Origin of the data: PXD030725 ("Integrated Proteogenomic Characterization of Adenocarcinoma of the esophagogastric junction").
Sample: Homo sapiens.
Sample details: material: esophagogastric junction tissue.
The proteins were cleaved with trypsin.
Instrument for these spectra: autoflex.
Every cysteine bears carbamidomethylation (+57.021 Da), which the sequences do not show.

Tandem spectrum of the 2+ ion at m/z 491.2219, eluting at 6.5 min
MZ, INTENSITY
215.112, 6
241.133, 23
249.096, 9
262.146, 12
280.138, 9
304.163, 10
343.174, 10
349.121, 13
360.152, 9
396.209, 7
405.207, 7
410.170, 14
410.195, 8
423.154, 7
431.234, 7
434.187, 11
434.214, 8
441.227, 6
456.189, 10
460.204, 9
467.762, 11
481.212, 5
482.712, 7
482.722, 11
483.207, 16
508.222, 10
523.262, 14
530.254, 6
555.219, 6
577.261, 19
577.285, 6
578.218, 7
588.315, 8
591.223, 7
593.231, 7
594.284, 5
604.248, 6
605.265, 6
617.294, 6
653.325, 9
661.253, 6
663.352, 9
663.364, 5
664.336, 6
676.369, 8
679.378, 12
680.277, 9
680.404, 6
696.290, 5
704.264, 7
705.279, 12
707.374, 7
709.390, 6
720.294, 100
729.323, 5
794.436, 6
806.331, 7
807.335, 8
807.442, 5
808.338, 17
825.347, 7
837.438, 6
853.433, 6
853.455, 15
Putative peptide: RETSMDSR - confident
PTMs: none; Formula: C36H64N14O16S; Calculated monoisotopic mass: 980.4345 Da; Precursor error: -5.4 ppm; Explained intensity: 26%; Organism: Homo sapiens
Ions assigned: b(6) at 720.294 | y(2) at 262.146 | y(4) at 508.222 | y(3)-NH3 at 360.152 | b(7) at 807.335 | y(7) at 825.347 | y(5)-NH3 at 578.218 | parent-NH3++ at 482.712 | b(5) at 605.265 | y(6) at 696.290